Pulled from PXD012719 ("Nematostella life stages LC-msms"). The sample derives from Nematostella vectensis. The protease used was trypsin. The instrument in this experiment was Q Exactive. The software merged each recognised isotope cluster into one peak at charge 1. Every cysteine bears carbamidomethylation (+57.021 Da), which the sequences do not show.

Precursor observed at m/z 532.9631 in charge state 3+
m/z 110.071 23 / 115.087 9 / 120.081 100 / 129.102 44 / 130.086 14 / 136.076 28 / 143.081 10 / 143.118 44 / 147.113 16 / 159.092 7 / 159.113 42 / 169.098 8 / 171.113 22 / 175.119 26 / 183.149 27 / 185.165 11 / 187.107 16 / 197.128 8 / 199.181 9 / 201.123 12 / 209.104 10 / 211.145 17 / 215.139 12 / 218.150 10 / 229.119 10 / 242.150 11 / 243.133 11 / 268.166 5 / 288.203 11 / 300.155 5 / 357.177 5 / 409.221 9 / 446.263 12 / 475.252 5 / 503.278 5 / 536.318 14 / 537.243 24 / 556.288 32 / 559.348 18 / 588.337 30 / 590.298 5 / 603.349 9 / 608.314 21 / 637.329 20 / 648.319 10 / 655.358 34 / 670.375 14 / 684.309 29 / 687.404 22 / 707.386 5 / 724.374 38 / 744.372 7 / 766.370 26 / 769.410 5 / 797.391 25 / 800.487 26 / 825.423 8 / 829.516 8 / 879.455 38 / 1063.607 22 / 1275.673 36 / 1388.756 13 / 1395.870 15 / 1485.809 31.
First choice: AHAQEFLLQIDLAK (99%)
Monoisotopic mass: 1595.8671 Da | Precursor mass error: +0.2 ppm | Intensity explained: 34% | Bond coverage: 9 of 13 | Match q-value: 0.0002 | Source protein: Eukaryotic translation initiation factor eIF1 (NEMVEDRAFT_v1g241461, A7RY03) | Precursor neutral mass: 1595.867 Da | Residues whose order the peaks leave open: A1-H2, A3-E5, D11-L12
Ion assignments: {"immonium H": 110.071, "immonium F": 120.081, "y(1)-H2O": 129.102, "y(1)-NH3": 130.086, "y(1)": 147.113, "y(2)-NH3": 201.123, "b(2)": 209.104, "y(2)": 218.150, "int. DLA": 300.155, "int. QID": 357.177, "y(4)": 446.263, "b(5)": 537.243, "y(5)": 559.348, "y(6)-NH3": 670.375, "b(6)": 684.309, "y(6)": 687.404, "b(7)": 797.391, "y(7)": 800.487}